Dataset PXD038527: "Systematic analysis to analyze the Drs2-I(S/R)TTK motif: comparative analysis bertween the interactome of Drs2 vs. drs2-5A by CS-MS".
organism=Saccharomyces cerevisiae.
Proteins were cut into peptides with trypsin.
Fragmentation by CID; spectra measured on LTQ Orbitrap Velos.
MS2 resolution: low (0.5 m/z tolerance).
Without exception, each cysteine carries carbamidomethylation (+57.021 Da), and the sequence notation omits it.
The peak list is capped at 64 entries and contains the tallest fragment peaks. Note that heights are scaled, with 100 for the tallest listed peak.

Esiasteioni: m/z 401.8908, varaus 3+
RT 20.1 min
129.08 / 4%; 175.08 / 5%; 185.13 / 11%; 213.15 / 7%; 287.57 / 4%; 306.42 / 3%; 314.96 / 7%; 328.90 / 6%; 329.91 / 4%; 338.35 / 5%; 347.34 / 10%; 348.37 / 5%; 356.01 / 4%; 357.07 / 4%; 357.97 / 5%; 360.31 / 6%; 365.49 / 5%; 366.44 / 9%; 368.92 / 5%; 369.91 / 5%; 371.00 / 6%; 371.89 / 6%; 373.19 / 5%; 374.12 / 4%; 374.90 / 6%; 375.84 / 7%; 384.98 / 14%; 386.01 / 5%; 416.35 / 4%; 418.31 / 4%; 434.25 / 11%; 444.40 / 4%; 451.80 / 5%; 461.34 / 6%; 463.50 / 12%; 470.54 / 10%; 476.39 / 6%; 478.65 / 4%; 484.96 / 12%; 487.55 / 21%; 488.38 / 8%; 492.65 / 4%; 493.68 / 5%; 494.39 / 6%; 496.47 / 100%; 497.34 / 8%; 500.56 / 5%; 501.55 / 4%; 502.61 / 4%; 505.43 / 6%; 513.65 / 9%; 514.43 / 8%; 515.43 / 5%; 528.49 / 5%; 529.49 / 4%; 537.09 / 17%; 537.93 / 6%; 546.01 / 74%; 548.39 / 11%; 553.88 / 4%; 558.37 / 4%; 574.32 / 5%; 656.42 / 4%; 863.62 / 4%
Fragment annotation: {"a2": 185.13, "b2": 213.15, "y3": 347.34, "y7(2+)": 374.90, "y4": 434.25, "y9-H2O(2+)": 487.55, "y9(2+)": 496.47, "y10-H2O(2+)": 537.09, "y10(2+)": 546.01, "y5": 548.39, "b6": 656.42}
Ranked matches:
#1 IVKDAENSVTK	firm, 99%
Mods: none | Calculated mass: 1202.6507 Da | Mass error: -0.1 ppm | Share of listed intensity explained: 47% | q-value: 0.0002 | Protein: Protein SCP160 (SCP160, P06105) | Residues: 932-942 | Residues whose order the peaks leave open: K3-D4, A5-E6, V9-K11